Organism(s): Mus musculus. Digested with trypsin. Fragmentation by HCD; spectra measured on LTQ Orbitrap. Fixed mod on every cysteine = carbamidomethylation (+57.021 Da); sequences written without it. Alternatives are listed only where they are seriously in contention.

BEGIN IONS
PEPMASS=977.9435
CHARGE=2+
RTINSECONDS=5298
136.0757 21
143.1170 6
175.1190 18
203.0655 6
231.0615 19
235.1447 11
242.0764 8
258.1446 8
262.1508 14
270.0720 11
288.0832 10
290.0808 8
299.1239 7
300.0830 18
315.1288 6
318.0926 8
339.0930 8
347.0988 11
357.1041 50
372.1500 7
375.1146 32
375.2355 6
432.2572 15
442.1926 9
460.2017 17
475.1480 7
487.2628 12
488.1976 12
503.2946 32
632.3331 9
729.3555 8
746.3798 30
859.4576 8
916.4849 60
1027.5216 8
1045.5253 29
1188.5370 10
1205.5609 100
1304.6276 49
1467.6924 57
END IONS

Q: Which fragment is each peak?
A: y11 1205.5609 | y9 916.4849 | y13 1467.6924 | b4-H2O 357.1041 | y12 1304.6276 | b4 375.1146 | y5 503.2946 | y7 746.3798 | y10 1045.5253 | Y immonium 136.0757 | b2 231.0615 | b3-H2O 300.0830 | y1 175.1190 | a5 460.2017 | y4 432.2572 | y2 262.1508 | b5 488.1976 | y11-NH3 1188.5370 | y6 632.3331 | y10-H2O 1027.5216 | internal SGI 258.1446 | b3 318.0926 | y7-NH3 729.3555 | y8 859.4576 | internal CE 290.0808 | internal NEAG 372.1500 | a2 203.0655 | y3 375.2355 | internal NEA 315.1288

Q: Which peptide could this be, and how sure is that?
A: DDSGIYVCEGINEAGISR 0.99

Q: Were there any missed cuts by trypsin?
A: No site was missed.